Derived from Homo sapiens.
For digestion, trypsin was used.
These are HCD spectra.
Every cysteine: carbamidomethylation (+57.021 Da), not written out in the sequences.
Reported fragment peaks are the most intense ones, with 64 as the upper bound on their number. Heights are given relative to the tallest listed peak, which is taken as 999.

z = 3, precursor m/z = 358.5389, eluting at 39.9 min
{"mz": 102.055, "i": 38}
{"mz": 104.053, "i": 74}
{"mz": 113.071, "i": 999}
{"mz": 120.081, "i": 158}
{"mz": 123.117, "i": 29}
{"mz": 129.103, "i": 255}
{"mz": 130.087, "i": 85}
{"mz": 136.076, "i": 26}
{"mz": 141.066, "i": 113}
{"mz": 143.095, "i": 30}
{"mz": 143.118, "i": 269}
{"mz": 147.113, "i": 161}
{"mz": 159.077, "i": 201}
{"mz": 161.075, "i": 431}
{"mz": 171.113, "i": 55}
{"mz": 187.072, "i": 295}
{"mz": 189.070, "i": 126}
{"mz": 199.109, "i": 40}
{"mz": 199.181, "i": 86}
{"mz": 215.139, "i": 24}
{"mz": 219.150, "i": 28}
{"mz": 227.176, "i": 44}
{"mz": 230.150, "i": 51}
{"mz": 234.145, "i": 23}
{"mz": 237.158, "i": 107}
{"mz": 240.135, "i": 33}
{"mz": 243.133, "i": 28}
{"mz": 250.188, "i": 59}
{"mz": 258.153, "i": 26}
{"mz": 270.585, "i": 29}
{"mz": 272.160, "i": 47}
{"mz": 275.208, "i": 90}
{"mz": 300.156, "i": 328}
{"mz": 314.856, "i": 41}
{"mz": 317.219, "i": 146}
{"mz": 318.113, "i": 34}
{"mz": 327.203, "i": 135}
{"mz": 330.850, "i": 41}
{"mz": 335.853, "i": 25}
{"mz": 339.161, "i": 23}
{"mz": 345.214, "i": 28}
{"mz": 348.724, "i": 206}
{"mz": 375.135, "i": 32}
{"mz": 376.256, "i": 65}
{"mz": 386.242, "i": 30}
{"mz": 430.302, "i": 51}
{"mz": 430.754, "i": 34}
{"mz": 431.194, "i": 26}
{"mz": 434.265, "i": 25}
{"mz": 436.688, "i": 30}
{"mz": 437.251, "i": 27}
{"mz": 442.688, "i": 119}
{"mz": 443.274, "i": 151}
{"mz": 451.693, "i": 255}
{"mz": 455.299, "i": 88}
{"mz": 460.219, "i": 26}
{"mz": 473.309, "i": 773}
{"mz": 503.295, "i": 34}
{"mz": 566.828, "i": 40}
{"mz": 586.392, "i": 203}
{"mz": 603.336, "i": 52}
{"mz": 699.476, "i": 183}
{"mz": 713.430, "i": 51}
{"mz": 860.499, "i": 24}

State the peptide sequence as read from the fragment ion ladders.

At charge 3+, a precursor m/z of 358.5389 gives a neutral mass of 1072.595 Da.

The y ladder begins at 19.018 (water plus a proton) and is read from the C-terminus:
y1 147.113: +128.095 = K
y2 275.208: +128.095 = K
y3 376.256: +101.048 = T
y4 473.309: +97.053 = P
y5 586.392: +113.083 = L/I
y6 699.476: +113.084 = L/I
Interval from the last y ion to the full peptide (MH+): 374.13 = a gap (residues unknown)

From a start of one proton (1.007), the b ions read from the N-terminal end:
b2 189.070: +188.063 = a gap, perhaps G + M, or S + T
b? 375.135: +186.065 = a gap, perhaps W, or A + D, or E + G

These steps get as far as [gap 188.063][gap 186.065]LLPTKK, leaving the gaps open. L = Leu or Ile.

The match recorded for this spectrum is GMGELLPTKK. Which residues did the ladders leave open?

- GM: calculated 188.062, observed 188.063
- GE: calculated 186.064, observed 186.065
The whole peptide comes to 1072.595 Da, against 1072.595 measured.

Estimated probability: 0.99
Peak assignments: [(473.309, "y4"), (161.075, "a2"), (300.156, "internal GEL"), (129.103, "y1-H2O"), (586.392, "y5"), (699.476, "y6"), (147.113, "y1"), (443.274, "y8++"), (327.203, "internal PTK"), (189.070, "b2"), (237.158, "y4++"), (275.208, "y2"), (455.299, "y4-H2O"), (130.087, "y1-NH3"), (104.053, "M immonium"), (376.256, "y3"), (102.055, "E immonium"), (318.113, "internal MGE"), (375.135, "b4"), (431.194, "internal MGEL"), (434.265, "y8-H2O++")]